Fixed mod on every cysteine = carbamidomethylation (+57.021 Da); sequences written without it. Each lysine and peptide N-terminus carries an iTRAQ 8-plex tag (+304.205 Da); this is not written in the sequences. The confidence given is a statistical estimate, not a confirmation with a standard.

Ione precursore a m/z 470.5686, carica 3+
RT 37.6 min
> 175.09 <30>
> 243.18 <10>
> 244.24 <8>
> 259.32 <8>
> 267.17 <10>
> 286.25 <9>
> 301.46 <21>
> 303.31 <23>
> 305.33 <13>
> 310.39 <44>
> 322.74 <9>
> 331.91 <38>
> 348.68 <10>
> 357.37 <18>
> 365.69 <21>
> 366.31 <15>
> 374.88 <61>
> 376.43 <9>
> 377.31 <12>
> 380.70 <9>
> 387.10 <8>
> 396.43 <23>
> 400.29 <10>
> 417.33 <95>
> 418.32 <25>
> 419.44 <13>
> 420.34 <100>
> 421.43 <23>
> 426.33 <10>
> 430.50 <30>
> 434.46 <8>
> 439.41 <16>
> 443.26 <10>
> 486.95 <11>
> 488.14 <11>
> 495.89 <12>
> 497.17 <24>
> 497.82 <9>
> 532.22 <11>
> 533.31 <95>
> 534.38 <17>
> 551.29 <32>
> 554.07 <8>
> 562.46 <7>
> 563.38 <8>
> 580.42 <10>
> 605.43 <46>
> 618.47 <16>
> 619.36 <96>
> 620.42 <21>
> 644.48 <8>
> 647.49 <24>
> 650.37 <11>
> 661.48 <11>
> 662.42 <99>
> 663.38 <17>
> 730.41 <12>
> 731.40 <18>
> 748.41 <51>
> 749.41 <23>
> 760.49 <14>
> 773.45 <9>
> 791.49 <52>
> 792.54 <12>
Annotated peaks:
y1 175.09
y2-NH3 286.25
y2 303.31
y4++ 310.39
y5++ 374.88
b4++ 396.43
y3-NH3 400.29
y3 417.33
y3 isotope 418.32
b1 420.34
b1 isotope 421.43
y6++ 439.41
y7++ 495.89
b2 533.31
b2 isotope 534.38
b7++ 618.47
y4 619.36
y4 isotope 620.42
b3-H2O 644.48
b3 662.42
b3 isotope 663.38
y5 748.41
y5 isotope 749.41
b4-H2O 773.45
b4 791.49
b4 isotope 792.54
Peptide matches:
#1 DLEEW(+15.99)NQR - 90%
Modified residues: oxidation on W5
Chemical formula: C53[13C]7H92N17[15N]O21
Calculated monoisotopic mass: 1408.6890 Da
Precursor error: -3.5 ppm
Matched intensity: 64%
Backbone bonds with an ion: 7 of 7
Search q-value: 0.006
From protein: Clathrin light chain B (Cltb, P08082)
Protein positions: 135-142

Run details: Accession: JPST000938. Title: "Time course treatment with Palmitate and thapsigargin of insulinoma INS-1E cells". The sample material stems from Rattus rattus. Conditions of this sample: material: INS-1E insulinoma cells; strain: INS-1E. Protease for the digest: trypsin. Fragment spectra were generated by CID and measured on LTQ Orbitrap Velos. Fragments were measured at unit resolution, so match them within 0.5 m/z.